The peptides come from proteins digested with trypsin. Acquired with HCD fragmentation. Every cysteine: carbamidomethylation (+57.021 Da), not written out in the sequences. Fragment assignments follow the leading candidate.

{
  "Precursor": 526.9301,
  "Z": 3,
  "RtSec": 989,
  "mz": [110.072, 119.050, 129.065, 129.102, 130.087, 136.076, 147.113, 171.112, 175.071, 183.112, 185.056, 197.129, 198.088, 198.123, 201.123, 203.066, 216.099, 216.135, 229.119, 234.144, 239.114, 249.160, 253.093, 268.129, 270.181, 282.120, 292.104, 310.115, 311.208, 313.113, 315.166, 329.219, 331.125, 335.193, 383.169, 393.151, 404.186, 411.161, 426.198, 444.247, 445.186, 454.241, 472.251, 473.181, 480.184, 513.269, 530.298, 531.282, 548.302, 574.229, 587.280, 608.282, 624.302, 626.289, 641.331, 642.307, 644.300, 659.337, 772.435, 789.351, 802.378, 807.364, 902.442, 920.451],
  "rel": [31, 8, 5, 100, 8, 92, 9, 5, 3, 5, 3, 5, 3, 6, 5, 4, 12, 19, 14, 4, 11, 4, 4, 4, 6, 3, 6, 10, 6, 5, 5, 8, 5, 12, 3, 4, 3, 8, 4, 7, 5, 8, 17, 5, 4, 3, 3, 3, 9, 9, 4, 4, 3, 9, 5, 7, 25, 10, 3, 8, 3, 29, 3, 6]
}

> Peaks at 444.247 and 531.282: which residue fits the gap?
Gap 87.035: serine (S), residue mass 87.032.

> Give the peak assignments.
{"110.072": "immonium H", "129.102": "y1-H2O", "130.087": "y1-NH3", "136.076": "immonium Y", "147.113": "y1", "175.071": "internal-DS-CO", "185.056": "internal-DS-H2O", "198.088": "internal-SQ-H2O", "198.123": "b2-H2O", "201.123": "internal-LD-CO", "203.066": "internal-DS", "216.099": "internal-SQ", "216.135": "b2", "229.119": "internal-LD", "234.144": "y2", "239.114": "internal-HT", "253.093": "internal-DH", "310.115": "internal-GDH", "311.208": "b3-H2O", "313.113": "internal-DSQ-H2O", "329.219": "b3", "331.125": "internal-DSQ", "335.193": "y3", "404.186": "y7 2+", "411.161": "internal-GDHT", "444.247": "b4", "454.241": "y4-H2O", "472.251": "y4", "473.181": "internal-YGDH", "513.269": "b5-H2O", "531.282": "b5", "587.280": "y5", "626.289": "y6-H2O", "641.331": "b6-H2O", "642.307": "b6-NH3", "644.300": "y6", "659.337": "b6", "789.351": "y7-H2O", "807.364": "y7", "902.442": "y8-H2O", "920.451": "y8"}

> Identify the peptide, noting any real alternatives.
SKLDSQIYGDHTSK (99%)